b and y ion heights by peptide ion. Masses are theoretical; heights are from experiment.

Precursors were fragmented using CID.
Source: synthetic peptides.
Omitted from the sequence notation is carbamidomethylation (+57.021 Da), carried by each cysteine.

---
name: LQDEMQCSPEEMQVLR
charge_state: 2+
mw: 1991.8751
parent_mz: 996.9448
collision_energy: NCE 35
mz_values: [288.2030, 357.1768, 387.2714, 486.2195, 501.2579, 515.3300, 617.2599, 624.7892, 646.3705, 688.8185, 745.3185, 754.3387, 775.4131, 818.8600, 876.3735, 904.4557, 905.3492, 940.4028, 992.3812, 1001.5084, 1088.5405, 1089.4340, 1218.4766, 1248.5712, 1347.5192, 1376.6296, 1478.5596, 1507.6702, 1606.6182, 1636.7128, 1705.6866, 1751.7397, 1818.7706]
intensity_values: [3, 3, 12, 7, 1, 18, 10, 1, 32, 4, 12, 4, 24, 3, 9, 7, 25, 6, 1, 18, 100, 25, 5, 76, 12, 47, 12, 22, 8, 6, 10, 15, 15]
ann: ["y2", "b3", "y3", "b4", "y8^2", "y4", "b5", "y10^2", "y5", "y11^2", "b6", "y12^2", "y6", "y13^2", "y14^2", "y7", "b7", "y15^2", "b8", "y8", "y9", "b9", "b10", "y10", "b11", "y11", "b12", "y12", "b13", "y13", "b14", "y14", "b15"]

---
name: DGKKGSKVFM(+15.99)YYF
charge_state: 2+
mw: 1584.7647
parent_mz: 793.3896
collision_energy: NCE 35
mz_values: [287.1532, 301.1506, 329.1496, 351.2007, 429.2456, 474.2691, 486.2671, 492.2129, 507.2437, 547.7868, 550.7597, 573.2991, 579.2704, 629.3184, 639.2483, 643.3179, 701.3940, 707.3654, 710.8501, 735.8762, 786.3167, 800.4625, 885.3851, 947.5309, 1013.4801, 1094.5663, 1100.5121, 1157.5336, 1257.6296, 1285.6285, 1413.7235, 1420.6930]
intensity_values: [1, 3, 5, 1, 5, 6, 3, 3, 2, 5, 1, 9, 3, 43, 7, 6, 17, 5, 100, 73, 1, 6, 2, 11, 4, 12, 3, 15, 3, 7, 1, 1]
ann: ["b6^2", "b3", "y2", "b7^2", "b4", "b9^2", "b5", "y3", "y7^2", "b10^2", "y8^2", "b6", "y9^2", "b11^2", "y4", "y10^2", "b7", "y11^2", "b12^2", "y12^2", "y5", "b8", "y6", "b9", "y7", "b10", "y8", "y9", "b11", "y10", "y11", "b12"]

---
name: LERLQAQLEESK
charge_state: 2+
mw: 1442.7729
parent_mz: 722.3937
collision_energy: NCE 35
mz_values: [234.1448, 243.1339, 356.2110, 363.1874, 367.1900, 399.2350, 420.2403, 466.7378, 476.7823, 492.2300, 512.3191, 523.2798, 541.3036, 601.3304, 605.3141, 640.3777, 649.3409, 665.8517, 711.4148, 733.3727, 804.4098, 839.4734, 932.4683, 952.5574, 1045.5524, 1081.6000, 1201.6536, 1210.6426, 1297.6747, 1330.6962]
intensity_values: [24, 7, 2, 13, 1, 8, 3, 1, 4, 23, 8, 1, 3, 48, 29, 26, 7, 6, 17, 5, 26, 51, 8, 50, 16, 71, 1, 100, 28, 1]
ann: ["y2", "b2", "b6^2", "y3", "y6^2", "b3", "b7^2", "y8^2", "b8^2", "y4", "b4", "y9^2", "b9^2", "y10^2", "y5", "b5", "b11^2", "y11^2", "b6", "y6", "y7", "b7", "y8", "b8", "y9", "b9", "y10", "b10", "b11", "y11"]

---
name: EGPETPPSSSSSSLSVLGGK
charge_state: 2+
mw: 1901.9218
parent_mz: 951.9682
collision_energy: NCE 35
mz_values: [284.1241, 374.2398, 413.1667, 467.7638, 473.3082, 514.2144, 560.3402, 611.2672, 646.8383, 673.4243, 695.3646, 708.3199, 745.8885, 760.4564, 795.3519, 810.4098, 847.4883, 858.9362, 882.3840, 887.4469, 934.5204, 969.4160, 1021.5524, 1056.4480, 1108.5845, 1143.4800, 1195.6165, 1230.5121, 1292.6692, 1343.5962, 1389.7220, 1430.6282, 1490.7697, 1529.6965, 1619.8123, 1642.7806, 1699.8021, 1756.8236]
intensity_values: [1, 4, 1, 1, 1, 8, 4, 1, 1, 2, 64, 1, 6, 2, 1, 1, 2, 17, 1, 3, 12, 1, 6, 1, 3, 1, 1, 1, 8, 2, 100, 1, 6, 1, 1, 2, 1, 1]
ann: ["b3", "y4", "b4", "y10^2", "y5", "b5", "y6", "b6", "y14^2", "y7", "y15^2", "b7", "y16^2", "y8", "b8", "y17^2", "y9", "y18^2", "b9", "y19^2", "y10", "b10", "y11", "b11", "y12", "b12", "y13", "b13", "y14", "b14", "y15", "b15", "y16", "b16", "y17", "b17", "b18", "b19"]

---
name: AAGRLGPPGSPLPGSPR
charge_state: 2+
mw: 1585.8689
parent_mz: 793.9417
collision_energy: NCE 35
mz_values: [272.1717, 356.2041, 359.2037, 360.7112, 389.2219, 416.2252, 434.2378, 469.2881, 481.2643, 482.7642, 513.2780, 526.3096, 531.2905, 586.3328, 614.8435, 616.3433, 623.3624, 626.3621, 658.3595, 694.3939, 720.4152, 722.9046, 723.4148, 758.4232, 777.4366, 810.4468, 864.4686, 867.4683, 961.5214, 964.5211, 1061.5739, 1074.6055, 1118.5953, 1171.6582, 1228.6797, 1231.6793, 1315.7117, 1387.7805, 1412.7645]
intensity_values: [11, 34, 5, 1, 2, 5, 5, 9, 6, 6, 73, 23, 81, 7, 27, 7, 6, 11, 5, 7, 19, 16, 64, 24, 35, 13, 24, 12, 8, 34, 67, 100, 83, 3, 17, 69, 31, 1, 12]
ann: ["y2", "b4", "y3", "b8^2", "b9^2", "y4", "y9^2", "b5", "b11^2", "y10^2", "y5", "b6", "y11^2", "b13^2", "b14^2", "y13^2", "b7", "y6", "b15^2", "y14^2", "b8", "y15^2", "y7", "y16^2", "b9", "y8", "b10", "y9", "b11", "y10", "y11", "b12", "y12", "b13", "b14", "y13", "b15", "y14", "b16"]